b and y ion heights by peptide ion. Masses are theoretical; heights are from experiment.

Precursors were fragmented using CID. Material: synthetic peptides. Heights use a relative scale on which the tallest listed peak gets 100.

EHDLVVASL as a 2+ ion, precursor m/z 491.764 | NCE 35
426.217=100 (b8 2+),
764.394=89 (b7),
693.357=85 (b6),
219.134=63 (y2),
594.288=48 (b5),
851.426=44 (b8),
290.171=39 (y3),
389.239=34 (y4),
382.701=11 (b7 2+),
382.136=3 (b3),
267.109=1 (b2),
347.182=1 (b6 2+),
495.220=1 (b4),
716.419=1 (y7),
853.478=1 (y8),
601.392=1 (y6),
248.114=1 (b4 2+)

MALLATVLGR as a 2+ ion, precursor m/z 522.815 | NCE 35
616.378=100 (y6),
545.341=72 (y5),
500.290=52 (b5),
729.462=47 (y7),
316.169=41 (b3),
429.253=40 (b4),
345.224=37 (y3),
842.546=32 (y8),
232.140=31 (y2),
444.293=28 (y4),
813.490=27 (b8),
700.406=20 (b7),
203.085=16 (b2),
421.777=14 (y8 2+),
601.338=14 (b6),
175.119=10 (y1),
913.583=6 (y9),
870.512=4 (b9),
457.295=3 (y9 2+),
365.235=1 (y7 2+)

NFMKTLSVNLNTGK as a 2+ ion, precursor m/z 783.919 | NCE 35
1046.584=100 (y10),
832.452=54 (y8),
945.536=40 (y9),
1174.679=32 (y11),
646.352=30 (y6),
653.363=30 (y12 2+),
393.159=25 (b3),
735.386=18 (b6),
745.420=17 (y7),
587.843=17 (y11 2+),
622.302=16 (b5),
262.119=11 (b2),
1305.719=10 (y12),
921.486=10 (b8),
532.309=8 (y5),
1148.613=7 (b10),
419.225=7 (y4),
726.898=6 (y13 2+),
305.182=6 (y3),
1262.656=6 (b11),
710.866=5 (b13 2+),
822.418=5 (b7),
1035.529=5 (b9),
521.254=3 (b4),
1363.704=3 (b12),
1420.725=3 (b13),
682.356=2 (b12 2+),
373.214=1 (y7 2+),
461.247=1 (b8 2+),
518.268=1 (b9 2+)

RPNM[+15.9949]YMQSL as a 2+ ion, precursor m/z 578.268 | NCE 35
512.721=100 (b8 2+),
937.402=57 (b7),
809.343=32 (b6),
219.134=25 (y2),
469.205=22 (b7 2+),
678.303=10 (b5),
347.193=8 (y3),
254.161=7 (b2),
1024.434=6 (b8),
902.375=6 (y7),
515.240=5 (b4),
405.175=5 (b6 2+),
478.233=4 (y4),
641.296=3 (y5),
339.655=2 (b5 2+),
368.204=1 (b3),
788.332=1 (y6),
999.427=1 (y8)

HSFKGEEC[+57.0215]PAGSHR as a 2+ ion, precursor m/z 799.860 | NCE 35
1099.458=100 (y10),
731.331=54 (y13 2+),
784.352=44 (y7),
624.321=40 (y6),
687.815=38 (y12 2+),
1227.553=27 (y11),
1374.622=24 (y12),
913.394=21 (y8),
1042.437=17 (y9),
975.399=15 (b8),
500.262=13 (b4),
815.368=13 (b7),
686.326=12 (b6),
1424.601=8 (b13),
1143.489=7 (b10),
456.231=7 (y4),
372.167=6 (b3),
1287.542=5 (b12),
557.283=4 (b5),
312.178=3 (y2),
1200.510=3 (b11),
527.268=3 (y5),
550.233=3 (y10 2+),
399.210=3 (y3),
644.275=3 (b12 2+),
521.722=2 (y9 2+),
1461.654=2 (y13),
457.201=2 (y8 2+),
225.098=1 (b2),
572.248=1 (b10 2+),
712.804=1 (b13 2+)

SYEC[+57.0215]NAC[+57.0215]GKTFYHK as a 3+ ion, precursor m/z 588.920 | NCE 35
757.829=100 (y12 2+),
693.308=39 (y11 2+),
251.103=11 (b2),
613.293=8 (y10 2+),
556.271=3 (y9 2+),
380.145=3 (b3),
809.824=2 (b13 2+),
520.753=2 (y8 2+),
224.121=2 (y3 2+),
839.361=2 (y13 2+),
540.176=2 (b4),
695.351=1 (y5),
440.737=1 (y7 2+),
447.235=1 (y3),
741.295=1 (b12 2+),
885.287=1 (b7),
725.256=1 (b6),
594.303=1 (y4),
654.219=1 (b5),
284.172=1 (y2),
942.308=1 (b8),
535.705=1 (b9 2+),
880.468=1 (y7),
1040.498=1 (y8),
412.227=1 (y6 2+),
823.446=1 (y6),
1111.535=1 (y9),
1070.403=1 (b9),
348.179=1 (y5 2+)

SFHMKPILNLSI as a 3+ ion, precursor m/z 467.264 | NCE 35
591.329=100 (b10 2+),
446.261=25 (y4),
219.134=17 (y2),
583.342=9 (y10 2+),
449.292=6 (y8 2+),
477.765=6 (b8 2+),
503.207=4 (b4),
421.223=4 (b7 2+),
132.102=3 (y1),
372.167=3 (b3),
316.155=3 (b5 2+),
631.302=3 (b5),
235.108=2 (b2),
332.218=1 (y3),
954.523=1 (b8),
559.345=1 (y5),
897.577=1 (y8),
364.681=1 (b6 2+),
672.429=1 (y6),
514.812=1 (y9 2+),
841.439=1 (b7),
656.876=1 (y11 2+),
769.482=1 (y7),
186.587=1 (b3 2+),
1068.566=1 (b9),
1165.676=1 (y10),
728.355=1 (b6),
1181.650=1 (b10)

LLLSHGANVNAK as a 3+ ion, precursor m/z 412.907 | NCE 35
505.773=100 (y10 2+),
227.175=10 (b2),
562.315=9 (y11 2+),
449.230=5 (y9 2+),
403.730=4 (b8 2+),
405.714=3 (y8 2+),
545.304=1 (y5),
340.259=1 (b3),
673.363=1 (y7),
431.261=1 (y4),
337.185=1 (y7 2+),
510.285=1 (b10 2+),
346.708=1 (b7 2+),
282.679=1 (b5 2+),
308.674=1 (y6 2+),
564.350=1 (b5),
273.156=1 (y5 2+),
147.113=1 (y1),
332.193=1 (y3),
453.264=1 (b9 2+),
616.341=1 (y6),
218.150=1 (y2),
311.190=1 (b6 2+),
216.134=1 (y4 2+),
621.372=1 (b6),
692.409=1 (b7),
427.292=1 (b4),
806.452=1 (b8),
897.454=1 (y9),
1123.622=1 (y11)

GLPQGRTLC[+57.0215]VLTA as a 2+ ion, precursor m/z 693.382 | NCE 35
608.329=100 (y11 2+),
648.858=92 (b12 2+),
598.334=52 (b11 2+),
541.792=32 (b10 2+),
664.871=27 (y12 2+),
1082.578=27 (b10),
823.478=13 (b8),
563.286=12 (y5),
1195.662=12 (b11),
676.370=9 (y6),
304.187=6 (y3),
983.509=6 (b9),
990.540=4 (y9),
403.255=2 (y4),
933.519=2 (y8),
492.258=2 (b9 2+),
710.394=2 (b7),
268.166=2 (b3),
467.263=1 (y8 2+),
412.243=1 (b8 2+),
559.803=1 (y10 2+),
1215.651=1 (y11),
396.224=1 (b4),
453.246=1 (b5),
777.417=1 (y7),
305.177=1 (b6 2+),
1118.599=1 (y10)